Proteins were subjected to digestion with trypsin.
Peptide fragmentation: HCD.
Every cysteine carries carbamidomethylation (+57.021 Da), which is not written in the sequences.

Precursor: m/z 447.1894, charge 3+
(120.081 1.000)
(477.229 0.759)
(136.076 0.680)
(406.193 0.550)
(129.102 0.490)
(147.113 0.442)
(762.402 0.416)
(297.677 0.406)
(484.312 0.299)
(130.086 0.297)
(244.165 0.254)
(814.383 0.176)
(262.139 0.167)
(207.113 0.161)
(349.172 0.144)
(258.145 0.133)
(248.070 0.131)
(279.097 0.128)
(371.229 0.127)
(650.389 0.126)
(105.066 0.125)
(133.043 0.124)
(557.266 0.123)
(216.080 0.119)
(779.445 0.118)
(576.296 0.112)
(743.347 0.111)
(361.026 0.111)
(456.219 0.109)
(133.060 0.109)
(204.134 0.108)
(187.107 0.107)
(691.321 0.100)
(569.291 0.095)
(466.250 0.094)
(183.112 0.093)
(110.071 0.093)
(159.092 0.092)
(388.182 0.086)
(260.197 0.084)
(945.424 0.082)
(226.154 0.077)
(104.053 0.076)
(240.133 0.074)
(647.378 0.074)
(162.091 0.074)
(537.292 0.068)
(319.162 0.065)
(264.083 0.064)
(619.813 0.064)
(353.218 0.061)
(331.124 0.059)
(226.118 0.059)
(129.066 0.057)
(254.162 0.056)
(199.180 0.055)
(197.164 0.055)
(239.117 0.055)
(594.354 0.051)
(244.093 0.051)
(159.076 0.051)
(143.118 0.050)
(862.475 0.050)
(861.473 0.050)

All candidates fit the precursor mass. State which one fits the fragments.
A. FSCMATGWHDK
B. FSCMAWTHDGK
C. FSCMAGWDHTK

B

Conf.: firm
Assigned peaks: 147.11 (y1), 204.13 (y2), 319.16 (y3), 456.22 (y4), 557.27 (y5), 743.35 (y6), 814.38 (y7), 945.42 (y8), 129.10 (y1-H2O), 130.09 (y1-NH3), 187.11 (y2-NH3), 207.11 (a2), 104.05 (immonium M), 110.07 (immonium H), 120.08 (immonium F), 133.04 (immonium C(cam)), 159.09 (immonium W)
Further peaks fit a co-eluting peptide: KELLYDVAGSDK [z=3] - 258.15 (b2), 262.14 (y2), 349.17 (y3), 371.23 (b3), 406.19 (y4), 477.23 (y5), 484.31 (b4), 576.30 (y6), 647.38 (b5), 691.32 (y7), 762.40 (b6), 861.47 (b7)